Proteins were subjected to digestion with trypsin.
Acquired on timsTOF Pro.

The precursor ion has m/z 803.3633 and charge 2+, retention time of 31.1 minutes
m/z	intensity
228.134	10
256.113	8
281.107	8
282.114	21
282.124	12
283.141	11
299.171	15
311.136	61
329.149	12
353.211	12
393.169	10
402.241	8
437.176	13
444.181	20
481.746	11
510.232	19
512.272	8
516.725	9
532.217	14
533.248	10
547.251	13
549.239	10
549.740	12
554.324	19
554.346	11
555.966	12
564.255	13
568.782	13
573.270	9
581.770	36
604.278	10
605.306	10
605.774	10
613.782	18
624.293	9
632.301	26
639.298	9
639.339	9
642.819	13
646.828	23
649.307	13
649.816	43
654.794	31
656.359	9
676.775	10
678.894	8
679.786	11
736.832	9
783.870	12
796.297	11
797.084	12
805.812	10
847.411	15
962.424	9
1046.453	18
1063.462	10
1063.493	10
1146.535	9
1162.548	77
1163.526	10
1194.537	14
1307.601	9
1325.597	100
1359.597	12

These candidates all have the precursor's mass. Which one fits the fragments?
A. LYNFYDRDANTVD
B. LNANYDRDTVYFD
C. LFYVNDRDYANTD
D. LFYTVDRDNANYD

B fits best. b and y ions matched to peaks: 1 for A, 10 for B, 1 for C and 1 for D.

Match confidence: 99%
Peak annotations:
- y3, 444.181
- b2, 228.134
- b3, 299.171
- b7, 847.411
- b8, 962.424
- b9, 1063.493
- b10, 1162.548
- b10++, 581.770
- b11, 1325.597
- b12++, 736.832
- b9-NH3, 1046.453
- b10-NH3++, 573.270
- b11-H2O, 1307.601
- b11-NH3++, 654.794
- int NYDR, 549.239